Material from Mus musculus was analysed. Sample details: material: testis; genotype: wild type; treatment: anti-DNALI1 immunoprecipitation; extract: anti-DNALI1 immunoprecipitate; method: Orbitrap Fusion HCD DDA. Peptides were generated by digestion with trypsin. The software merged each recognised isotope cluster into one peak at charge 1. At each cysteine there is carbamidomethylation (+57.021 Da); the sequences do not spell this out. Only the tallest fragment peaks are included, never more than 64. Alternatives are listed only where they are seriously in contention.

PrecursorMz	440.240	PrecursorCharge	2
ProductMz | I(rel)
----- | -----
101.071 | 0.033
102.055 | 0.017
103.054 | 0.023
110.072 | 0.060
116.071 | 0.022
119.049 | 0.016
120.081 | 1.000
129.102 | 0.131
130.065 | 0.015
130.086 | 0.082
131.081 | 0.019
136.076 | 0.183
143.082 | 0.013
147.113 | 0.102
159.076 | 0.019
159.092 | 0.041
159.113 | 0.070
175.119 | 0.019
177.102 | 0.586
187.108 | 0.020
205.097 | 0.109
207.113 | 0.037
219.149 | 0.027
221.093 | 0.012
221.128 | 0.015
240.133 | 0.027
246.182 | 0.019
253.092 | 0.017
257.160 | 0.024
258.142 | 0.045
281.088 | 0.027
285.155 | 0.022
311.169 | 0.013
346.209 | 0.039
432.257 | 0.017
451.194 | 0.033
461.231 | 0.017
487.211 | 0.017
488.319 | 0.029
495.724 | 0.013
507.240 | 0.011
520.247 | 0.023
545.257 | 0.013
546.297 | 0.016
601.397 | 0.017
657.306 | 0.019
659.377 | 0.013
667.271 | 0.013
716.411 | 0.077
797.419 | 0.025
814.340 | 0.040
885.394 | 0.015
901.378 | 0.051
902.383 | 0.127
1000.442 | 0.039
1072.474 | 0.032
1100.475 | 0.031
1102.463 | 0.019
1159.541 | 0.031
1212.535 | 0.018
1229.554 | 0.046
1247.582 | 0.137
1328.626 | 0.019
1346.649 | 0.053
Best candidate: YGINWVK, 0.90
Modified residues: none | Molecular formula: C43H62N10O10 | Monoisotopic mass: 878.4650 Da | Bond coverage: 6 of 6 | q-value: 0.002 | Observed mass: 878.465 Da | Cleavage: one end was not made by the enzyme
Peak identities:
mz,ion
147.113,y1
246.182,y2
432.257,y3
546.297,y4
659.377,y5
716.411,y6
221.093,b2
129.102,y1-H2O
130.086,y1-NH3
136.076,immonium Y
159.092,immonium W